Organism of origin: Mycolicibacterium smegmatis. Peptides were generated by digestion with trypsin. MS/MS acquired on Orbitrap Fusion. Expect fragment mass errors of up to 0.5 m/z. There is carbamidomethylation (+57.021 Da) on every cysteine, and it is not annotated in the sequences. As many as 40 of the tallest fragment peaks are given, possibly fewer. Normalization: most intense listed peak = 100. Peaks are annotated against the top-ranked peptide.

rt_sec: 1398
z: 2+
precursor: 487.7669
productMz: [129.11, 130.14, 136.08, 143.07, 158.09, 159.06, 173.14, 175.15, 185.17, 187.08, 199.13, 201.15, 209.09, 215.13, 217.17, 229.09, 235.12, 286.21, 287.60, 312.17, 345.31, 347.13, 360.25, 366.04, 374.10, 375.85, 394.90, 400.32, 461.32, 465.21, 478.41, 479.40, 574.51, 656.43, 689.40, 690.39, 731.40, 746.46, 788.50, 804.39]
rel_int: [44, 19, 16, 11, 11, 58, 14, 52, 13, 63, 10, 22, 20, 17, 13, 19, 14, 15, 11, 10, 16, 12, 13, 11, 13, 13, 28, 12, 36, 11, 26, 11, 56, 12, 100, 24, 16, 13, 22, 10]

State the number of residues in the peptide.
Number of residues: 9.

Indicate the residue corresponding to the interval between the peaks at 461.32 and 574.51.
Gap: 113.19 | Match: leucine or isoleucine (L/I) | Residue mass: 113.08

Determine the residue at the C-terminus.
Arginine (R)

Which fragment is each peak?
175.15 [y1 +R], 360.25 [y3 +GK], 461.32 [y4 +T], 574.51 [y5 +L], 689.40 [y6 +D], 345.31 [y6^2], 788.50 [y7 +V], 394.90 [y7^2], 187.08 [b2 +DA], 286.21 [b3 +V], 158.09 [y1-NH3], 159.06 [a2], 690.39 [y6 iso1]

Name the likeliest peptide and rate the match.
DAVDLTGKR, 99%

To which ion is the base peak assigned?
The m/z 689.40 peak is y6, meaning the last 6 residues (DLTGKR), charge 1+.

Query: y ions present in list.
y1, y3, y4, y5, y6 and y7.

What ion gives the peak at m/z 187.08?
Identity of m/z 187.08: b2 - the first 2 residues (DA), charge 1+.